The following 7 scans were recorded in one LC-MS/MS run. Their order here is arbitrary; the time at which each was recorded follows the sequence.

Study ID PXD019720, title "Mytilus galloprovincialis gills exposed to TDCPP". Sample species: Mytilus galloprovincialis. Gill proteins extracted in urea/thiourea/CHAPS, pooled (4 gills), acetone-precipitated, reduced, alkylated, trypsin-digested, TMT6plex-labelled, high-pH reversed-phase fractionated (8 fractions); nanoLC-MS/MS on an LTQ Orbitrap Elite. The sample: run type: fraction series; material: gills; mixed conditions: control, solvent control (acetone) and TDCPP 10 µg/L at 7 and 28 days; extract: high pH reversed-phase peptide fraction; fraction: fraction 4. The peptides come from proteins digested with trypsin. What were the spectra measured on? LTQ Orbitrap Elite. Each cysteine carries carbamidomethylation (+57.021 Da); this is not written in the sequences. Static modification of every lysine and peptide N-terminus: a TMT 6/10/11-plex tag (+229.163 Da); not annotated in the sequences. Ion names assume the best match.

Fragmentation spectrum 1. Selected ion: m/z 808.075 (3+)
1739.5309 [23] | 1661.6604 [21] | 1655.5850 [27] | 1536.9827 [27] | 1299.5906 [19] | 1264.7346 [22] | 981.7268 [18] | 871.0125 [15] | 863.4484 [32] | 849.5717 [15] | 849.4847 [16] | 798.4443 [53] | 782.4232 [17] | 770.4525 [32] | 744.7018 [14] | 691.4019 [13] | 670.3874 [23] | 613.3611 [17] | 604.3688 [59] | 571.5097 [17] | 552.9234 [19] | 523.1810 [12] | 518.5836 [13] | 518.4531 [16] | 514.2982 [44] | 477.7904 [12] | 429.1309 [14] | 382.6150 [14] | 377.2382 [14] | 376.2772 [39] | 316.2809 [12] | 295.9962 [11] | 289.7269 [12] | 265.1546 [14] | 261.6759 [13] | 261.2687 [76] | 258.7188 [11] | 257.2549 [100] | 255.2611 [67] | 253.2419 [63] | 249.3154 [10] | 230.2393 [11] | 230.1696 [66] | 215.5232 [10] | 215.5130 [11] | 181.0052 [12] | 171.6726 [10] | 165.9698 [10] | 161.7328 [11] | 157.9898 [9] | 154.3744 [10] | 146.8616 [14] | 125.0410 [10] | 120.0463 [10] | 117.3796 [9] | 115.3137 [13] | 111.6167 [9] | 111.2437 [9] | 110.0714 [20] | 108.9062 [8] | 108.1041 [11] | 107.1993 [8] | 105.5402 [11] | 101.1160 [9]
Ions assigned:
| m/z | ion |
|---|---|
| 376.2772 | y1 |
| 604.3688 | y3 |
| 691.4019 | y4 |
| 863.4484 | y6 |
| 377.2382 | b1 |
| 514.2982 | b2 |
| 613.3611 | b3 |
| 670.3874 | b4 |
| 798.4443 | b5 |
| 770.4525 | a5 |
| 110.0714 | immonium H |
| 230.1696 | intact tag |
Best hit: FHVGQPYDSADIDGSPMK (confidence 99%)
RT (min): 126.0

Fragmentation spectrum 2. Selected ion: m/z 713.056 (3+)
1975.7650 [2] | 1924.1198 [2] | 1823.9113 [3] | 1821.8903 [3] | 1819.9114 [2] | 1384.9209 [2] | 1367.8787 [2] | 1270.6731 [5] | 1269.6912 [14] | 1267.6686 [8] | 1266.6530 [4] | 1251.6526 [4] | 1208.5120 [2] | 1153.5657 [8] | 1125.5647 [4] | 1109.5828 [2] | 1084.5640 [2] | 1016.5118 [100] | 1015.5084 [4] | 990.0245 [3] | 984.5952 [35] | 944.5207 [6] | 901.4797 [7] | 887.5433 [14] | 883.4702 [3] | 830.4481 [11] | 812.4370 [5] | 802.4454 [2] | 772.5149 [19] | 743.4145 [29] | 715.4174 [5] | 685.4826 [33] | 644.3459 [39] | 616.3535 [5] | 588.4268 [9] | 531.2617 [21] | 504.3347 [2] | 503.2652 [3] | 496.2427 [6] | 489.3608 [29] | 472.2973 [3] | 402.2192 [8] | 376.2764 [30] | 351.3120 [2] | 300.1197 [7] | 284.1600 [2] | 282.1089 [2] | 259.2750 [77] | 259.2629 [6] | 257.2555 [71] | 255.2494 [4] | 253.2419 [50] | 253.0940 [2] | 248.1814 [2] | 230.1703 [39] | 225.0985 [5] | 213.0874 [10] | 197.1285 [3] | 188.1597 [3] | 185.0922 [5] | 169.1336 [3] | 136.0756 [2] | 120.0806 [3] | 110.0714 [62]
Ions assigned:
| m/z | ion |
|---|---|
| 376.2764 | y1 |
| 489.3608 | y2 |
| 588.4268 | y3 |
| 685.4826 | y4 |
| 772.5149 | y5 |
| 887.5433 | y6 |
| 984.5952 | y7 |
| 402.2192 | b2 |
| 531.2617 | b3 |
| 644.3459 | b4 |
| 743.4145 | b5 |
| 830.4481 | b6 |
| 901.4797 | b7 |
| 1016.5118 | b8 |
| 1153.5657 | b9 |
| 812.4370 | b6-H2O |
| 883.4702 | b7-H2O |
| 503.2652 | a3 |
| 616.3535 | a4 |
| 715.4174 | a5 |
| 169.1336 | PV-CO internal |
| 185.0922 | SP internal |
| 197.1285 | PV internal |
| 213.0874 | PD internal |
| 225.0985 | DH-CO internal |
| 253.0940 | DH internal |
| 282.1089 | PDS-H2O internal |
| 284.1600 | SPV internal |
| 300.1197 | PDS internal |
| 496.2427 | PDSPV internal |
| 110.0714 | immonium H |
| 230.1703 | intact tag |
Best hit: GDELVSADHPDSPVIK (confidence 99%)
RT (min): 106.5

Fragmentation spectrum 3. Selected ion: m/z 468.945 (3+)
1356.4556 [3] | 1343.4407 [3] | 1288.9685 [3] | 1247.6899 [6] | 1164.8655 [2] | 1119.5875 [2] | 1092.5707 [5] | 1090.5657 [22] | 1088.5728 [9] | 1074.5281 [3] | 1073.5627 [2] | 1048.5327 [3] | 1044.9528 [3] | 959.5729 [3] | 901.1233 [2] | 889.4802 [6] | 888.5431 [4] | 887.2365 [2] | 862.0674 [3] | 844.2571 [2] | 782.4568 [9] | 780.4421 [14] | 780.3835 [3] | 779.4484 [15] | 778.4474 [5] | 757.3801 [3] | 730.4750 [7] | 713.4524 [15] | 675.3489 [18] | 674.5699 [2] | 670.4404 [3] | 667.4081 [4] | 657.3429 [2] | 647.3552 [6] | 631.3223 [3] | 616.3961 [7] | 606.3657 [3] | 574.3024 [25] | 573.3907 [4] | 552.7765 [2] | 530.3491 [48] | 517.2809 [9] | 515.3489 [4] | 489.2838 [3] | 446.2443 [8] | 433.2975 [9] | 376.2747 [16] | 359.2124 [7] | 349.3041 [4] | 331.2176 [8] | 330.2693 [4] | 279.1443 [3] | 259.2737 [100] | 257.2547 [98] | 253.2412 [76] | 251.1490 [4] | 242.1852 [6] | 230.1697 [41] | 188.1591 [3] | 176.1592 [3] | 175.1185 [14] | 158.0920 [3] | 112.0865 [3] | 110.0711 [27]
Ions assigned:
| m/z | ion |
|---|---|
| 175.1185 | y1 |
| 730.4750 | y4 |
| 888.5431 | y6 |
| 959.5729 | y7 |
| 359.2124 | b1 |
| 446.2443 | b2 |
| 517.2809 | b3 |
| 574.3024 | b4 |
| 675.3489 | b5 |
| 158.0920 | y1-NH3 |
| 515.3489 | y2-NH3 |
| 616.3961 | y3-NH3 |
| 713.4524 | y4-NH3 |
| 657.3429 | b5-H2O |
| 331.2176 | a1 |
| 489.2838 | a3 |
| 647.3552 | a5 |
| 112.0865 | immonium R-NH3 |
| 230.1697 | intact tag |
Best hit: ESAGTPTKR (confidence 99%)
RT (min): 29.7

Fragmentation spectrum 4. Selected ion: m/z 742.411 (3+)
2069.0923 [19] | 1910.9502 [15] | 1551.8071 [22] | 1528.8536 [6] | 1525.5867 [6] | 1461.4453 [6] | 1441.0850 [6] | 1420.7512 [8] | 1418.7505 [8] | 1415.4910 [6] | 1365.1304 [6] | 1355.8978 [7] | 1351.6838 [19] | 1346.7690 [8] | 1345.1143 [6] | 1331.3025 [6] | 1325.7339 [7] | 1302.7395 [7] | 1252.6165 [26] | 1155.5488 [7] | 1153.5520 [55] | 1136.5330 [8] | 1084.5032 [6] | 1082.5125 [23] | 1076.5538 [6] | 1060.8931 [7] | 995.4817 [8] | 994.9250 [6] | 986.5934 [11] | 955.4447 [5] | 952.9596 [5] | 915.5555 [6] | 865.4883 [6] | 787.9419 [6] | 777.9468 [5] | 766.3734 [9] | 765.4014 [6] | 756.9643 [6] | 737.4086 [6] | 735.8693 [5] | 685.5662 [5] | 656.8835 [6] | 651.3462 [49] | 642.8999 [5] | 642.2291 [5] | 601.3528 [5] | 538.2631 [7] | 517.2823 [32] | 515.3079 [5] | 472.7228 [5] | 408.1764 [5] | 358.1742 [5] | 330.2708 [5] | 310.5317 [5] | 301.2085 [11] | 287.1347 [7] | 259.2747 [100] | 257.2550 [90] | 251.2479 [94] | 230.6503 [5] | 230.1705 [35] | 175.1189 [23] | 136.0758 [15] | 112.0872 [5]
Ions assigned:
| m/z | ion |
|---|---|
| 175.1189 | y1 |
| 538.2631 | y4 |
| 651.3462 | y5 |
| 766.3734 | y6 |
| 995.4817 | y8 |
| 1082.5125 | y9 |
| 1153.5520 | y10 |
| 1252.6165 | y11 |
| 1351.6838 | y12 |
| 301.2085 | b1 |
| 517.2823 | b3 |
| 787.9419 | b11²⁺ |
| 287.1347 | y2-NH3 |
| 358.1742 | y3-NH3 |
| 1136.5330 | y10-NH3 |
| 112.0872 | immonium R-NH3 |
| 136.0758 | immonium Y |
| 230.1705 | intact tag |
Best hit: ATDKVVASTQDIYAER (confidence 99%)
RT (min): 107.9

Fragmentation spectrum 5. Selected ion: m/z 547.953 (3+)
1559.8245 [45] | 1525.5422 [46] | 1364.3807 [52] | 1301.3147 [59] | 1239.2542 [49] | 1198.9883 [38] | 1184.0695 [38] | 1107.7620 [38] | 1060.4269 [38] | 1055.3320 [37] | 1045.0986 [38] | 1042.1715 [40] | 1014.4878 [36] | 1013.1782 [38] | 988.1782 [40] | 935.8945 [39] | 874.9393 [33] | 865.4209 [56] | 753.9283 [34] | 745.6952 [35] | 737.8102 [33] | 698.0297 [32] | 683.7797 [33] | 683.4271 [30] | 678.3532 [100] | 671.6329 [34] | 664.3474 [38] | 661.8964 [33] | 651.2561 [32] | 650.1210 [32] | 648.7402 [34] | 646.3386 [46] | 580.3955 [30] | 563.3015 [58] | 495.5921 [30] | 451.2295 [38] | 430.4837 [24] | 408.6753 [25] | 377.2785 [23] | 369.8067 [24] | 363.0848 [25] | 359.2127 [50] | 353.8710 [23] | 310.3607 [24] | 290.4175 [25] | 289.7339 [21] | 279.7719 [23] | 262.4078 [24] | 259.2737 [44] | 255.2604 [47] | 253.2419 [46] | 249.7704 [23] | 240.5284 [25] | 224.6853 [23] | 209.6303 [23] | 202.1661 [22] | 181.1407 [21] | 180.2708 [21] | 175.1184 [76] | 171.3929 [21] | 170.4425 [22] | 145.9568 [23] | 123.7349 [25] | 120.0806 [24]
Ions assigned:
| m/z | ion |
|---|---|
| 175.1184 | y1 |
| 451.2295 | y3 |
| 678.3532 | y5 |
| 359.2127 | b1 |
| 563.3015 | b3 |
| 664.3474 | b4 |
| 865.4209 | b7 |
| 646.3386 | b4-H2O |
| 120.0806 | immonium F |
Best hit: EFGTSGGVNLFER (confidence 99%)
RT (min): 141.0

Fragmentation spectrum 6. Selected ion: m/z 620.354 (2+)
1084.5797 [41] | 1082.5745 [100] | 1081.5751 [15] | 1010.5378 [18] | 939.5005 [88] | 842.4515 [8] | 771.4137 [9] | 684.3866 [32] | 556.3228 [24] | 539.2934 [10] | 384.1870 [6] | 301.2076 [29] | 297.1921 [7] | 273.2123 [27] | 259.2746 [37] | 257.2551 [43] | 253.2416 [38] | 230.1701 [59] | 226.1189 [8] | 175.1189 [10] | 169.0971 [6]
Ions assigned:
| m/z | ion |
|---|---|
| 175.1189 | y1 |
| 771.4137 | y8 |
| 842.4515 | y9 |
| 939.5005 | y10 |
| 301.2076 | b1 |
| 556.3228 | b4 |
| 684.3866 | b5 |
| 539.2934 | y6-NH3 |
| 273.2123 | a1 |
| 226.1189 | PAG internal |
| 384.1870 | PASQ internal |
| 230.1701 | intact tag |
Best hit: APASQPAGVGR (confidence 99%)
RT (min): 43.9

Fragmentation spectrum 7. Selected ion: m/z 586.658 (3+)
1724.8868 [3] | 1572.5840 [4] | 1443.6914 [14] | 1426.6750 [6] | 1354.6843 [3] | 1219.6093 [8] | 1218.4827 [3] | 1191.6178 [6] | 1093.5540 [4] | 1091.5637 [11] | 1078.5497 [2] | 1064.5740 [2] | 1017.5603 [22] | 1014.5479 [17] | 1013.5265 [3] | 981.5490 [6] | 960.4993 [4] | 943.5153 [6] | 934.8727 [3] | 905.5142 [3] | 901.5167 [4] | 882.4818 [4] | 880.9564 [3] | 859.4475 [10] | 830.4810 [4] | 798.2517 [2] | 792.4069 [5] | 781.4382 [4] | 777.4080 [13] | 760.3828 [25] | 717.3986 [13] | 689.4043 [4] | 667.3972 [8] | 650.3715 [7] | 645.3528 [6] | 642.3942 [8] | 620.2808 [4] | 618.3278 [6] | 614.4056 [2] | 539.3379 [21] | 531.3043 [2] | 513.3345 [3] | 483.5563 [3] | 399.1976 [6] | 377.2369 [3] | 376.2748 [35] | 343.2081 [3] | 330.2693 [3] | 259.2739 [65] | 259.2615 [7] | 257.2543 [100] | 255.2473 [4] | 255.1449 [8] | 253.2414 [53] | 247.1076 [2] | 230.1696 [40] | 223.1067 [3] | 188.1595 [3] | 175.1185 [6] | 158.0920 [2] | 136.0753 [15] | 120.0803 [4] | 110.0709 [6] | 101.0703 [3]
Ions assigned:
| m/z | ion |
|---|---|
| 376.2748 | y1 |
| 539.3379 | y2 |
| 667.3972 | y3 |
| 781.4382 | y4 |
| 882.4818 | y5 |
| 981.5490 | y6 |
| 377.2369 | b1 |
| 777.4080 | b4 |
| 1091.5637 | b7 |
| 1219.6093 | b8 |
| 650.3715 | y3-NH3 |
| 645.3528 | b3-NH3 |
| 760.3828 | b4-NH3 |
| 859.4475 | b5-NH3 |
| 960.4993 | b6-NH3 |
| 101.0703 | immonium Q |
| 120.0803 | immonium F |
| 136.0753 | immonium Y |
| 230.1696 | intact tag |
Best hit: FREDVTNQYK (confidence 99%)
RT (min): 86.0